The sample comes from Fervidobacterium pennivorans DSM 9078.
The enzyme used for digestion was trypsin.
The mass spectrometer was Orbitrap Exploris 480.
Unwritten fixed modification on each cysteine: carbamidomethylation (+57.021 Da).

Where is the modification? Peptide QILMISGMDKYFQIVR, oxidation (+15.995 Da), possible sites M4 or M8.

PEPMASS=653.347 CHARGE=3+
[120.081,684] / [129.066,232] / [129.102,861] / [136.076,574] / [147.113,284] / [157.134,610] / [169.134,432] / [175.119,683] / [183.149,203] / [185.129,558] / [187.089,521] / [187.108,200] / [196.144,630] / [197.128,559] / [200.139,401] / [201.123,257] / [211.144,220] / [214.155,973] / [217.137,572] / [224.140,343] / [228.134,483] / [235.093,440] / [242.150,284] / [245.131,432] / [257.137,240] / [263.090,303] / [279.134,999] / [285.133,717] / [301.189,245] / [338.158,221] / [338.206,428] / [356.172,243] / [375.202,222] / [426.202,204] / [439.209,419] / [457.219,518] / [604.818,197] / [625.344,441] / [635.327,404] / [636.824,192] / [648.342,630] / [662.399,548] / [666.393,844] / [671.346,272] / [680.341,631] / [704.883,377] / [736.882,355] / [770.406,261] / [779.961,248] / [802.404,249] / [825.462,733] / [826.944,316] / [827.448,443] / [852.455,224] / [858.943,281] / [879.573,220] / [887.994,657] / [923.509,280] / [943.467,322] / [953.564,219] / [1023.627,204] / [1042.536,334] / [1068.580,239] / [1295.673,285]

The site is M8, that is, QILMISGM[Oxidation]DKYFQIVR. Fits M8, not M4: y(10)++ at 636.824, y(11)++ at 680.341 and y(12)++ at 736.882.

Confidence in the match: very high, 99%
Marked peaks: Imm-F = 120.081 | Imm-Y = 136.076 | y(1) = 175.119 | a(2) = 214.155 | b(2)-H2O = 224.140 | b(2) = 242.150 | b(3)-NH3 = 338.206 | y(10)++ = 636.824 | y(11)-CH4SO++ = 648.342 | y(5) = 662.399 | y(11)++ = 680.341 | y(12)-CH4SO++ = 704.883 | y(12)++ = 736.882 | y(13)-CH4SO++ = 770.406 | y(13)++ = 802.404 | y(6) = 825.462 | y(14)-CH4SO++ = 826.944 | y(14)-CH4SO++ 13C = 827.448 | y(14)++ = 858.943 | y(7) = 953.564 | y(8) = 1068.580 | y(11)-CH4SO = 1295.673